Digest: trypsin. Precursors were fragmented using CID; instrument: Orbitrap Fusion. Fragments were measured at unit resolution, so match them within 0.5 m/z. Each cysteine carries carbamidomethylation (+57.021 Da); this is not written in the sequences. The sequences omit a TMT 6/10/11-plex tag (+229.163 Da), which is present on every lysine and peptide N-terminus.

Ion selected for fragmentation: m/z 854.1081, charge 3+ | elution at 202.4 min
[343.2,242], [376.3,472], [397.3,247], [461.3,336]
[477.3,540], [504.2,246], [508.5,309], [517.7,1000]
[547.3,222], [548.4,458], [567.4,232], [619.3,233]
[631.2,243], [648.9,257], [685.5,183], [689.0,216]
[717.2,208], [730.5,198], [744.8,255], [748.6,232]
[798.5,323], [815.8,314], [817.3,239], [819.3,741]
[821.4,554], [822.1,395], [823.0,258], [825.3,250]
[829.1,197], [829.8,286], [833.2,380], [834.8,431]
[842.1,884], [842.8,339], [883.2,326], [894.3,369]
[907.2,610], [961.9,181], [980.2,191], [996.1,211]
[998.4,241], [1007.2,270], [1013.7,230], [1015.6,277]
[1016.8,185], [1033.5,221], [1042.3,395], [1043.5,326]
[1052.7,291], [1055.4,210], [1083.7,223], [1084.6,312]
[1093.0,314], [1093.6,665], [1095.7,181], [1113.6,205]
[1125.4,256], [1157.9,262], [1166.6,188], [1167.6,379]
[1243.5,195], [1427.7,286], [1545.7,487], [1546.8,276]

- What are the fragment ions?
  - b14++, 907.2
- precursor-H3PO4+++, 821.4
- y2, 477.3
- b11, 1545.7
- y1, 376.3
- y3, 548.4
- b17++, 1042.3
- b18++, 1093.0
- y8 or b7-H3PO4, 1015.6
- b11 13C, 1546.8
- b16++, 1007.2
- b1, 343.2
- y4, 619.3
- y5, 748.6
- b17-H2O++, 1033.5
- b10++, 717.2
- b7, 1113.6
- y5-H2O, 730.5
- b7-H2O, 1095.7

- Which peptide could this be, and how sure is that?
  LVS[Phospho]QDNFGFDLPAVEAATK [0.99]

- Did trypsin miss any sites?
  Missed sites: 0.

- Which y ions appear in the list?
  y1, y2, y3, y4 and y5.